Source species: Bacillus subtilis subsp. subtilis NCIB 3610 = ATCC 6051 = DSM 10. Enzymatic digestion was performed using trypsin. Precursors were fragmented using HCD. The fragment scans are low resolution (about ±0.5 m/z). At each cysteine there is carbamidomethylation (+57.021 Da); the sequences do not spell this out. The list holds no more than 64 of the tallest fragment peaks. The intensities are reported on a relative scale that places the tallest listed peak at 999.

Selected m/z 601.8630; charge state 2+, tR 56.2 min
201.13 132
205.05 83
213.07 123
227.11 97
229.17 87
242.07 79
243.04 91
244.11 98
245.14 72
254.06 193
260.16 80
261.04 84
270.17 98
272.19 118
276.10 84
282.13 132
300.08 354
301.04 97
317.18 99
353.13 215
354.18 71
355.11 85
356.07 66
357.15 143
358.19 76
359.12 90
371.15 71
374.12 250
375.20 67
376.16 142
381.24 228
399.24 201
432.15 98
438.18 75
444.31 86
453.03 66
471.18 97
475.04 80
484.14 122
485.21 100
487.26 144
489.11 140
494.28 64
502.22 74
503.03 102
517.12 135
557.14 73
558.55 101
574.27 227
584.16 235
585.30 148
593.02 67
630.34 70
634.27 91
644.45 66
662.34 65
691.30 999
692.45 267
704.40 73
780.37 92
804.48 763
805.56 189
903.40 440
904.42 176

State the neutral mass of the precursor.
That works out to 1201.711 Da: (m/z − 1.00728) × 2.

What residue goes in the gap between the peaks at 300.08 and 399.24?
Gap 99.16: valine (V), residue mass 99.07.

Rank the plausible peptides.
EGIVLGFIGGIK [99%]

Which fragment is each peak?
260.16 [y2+], 317.18 [y3+], 374.12 [y4+], 487.26 [y5+], 634.27 [y6+], 691.30 [y7+], 804.48 [y8+], 903.40 [y9+], 300.08 [b3+], 399.24 [b4+], 242.07 [y2-H2O+], 357.15 [y4-NH3+], 282.13 [b3-H2O+], 381.24 [b4-H2O+], 494.28 [b5-H2O+], 272.19 [a3+], 371.15 [a4+], 593.02 [precursor-H2O++], 375.20 [y4+ iso1], 692.45 [y7+ iso1], 805.56 [y8+ iso1], 904.42 [y9+ iso1]

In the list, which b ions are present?
b3 and b4.

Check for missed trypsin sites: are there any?
Zero.

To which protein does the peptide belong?
Putative teichuronic acid biosynthesis glycosyltransferase TuaH (tuaH, O32267), residues 220 to 231.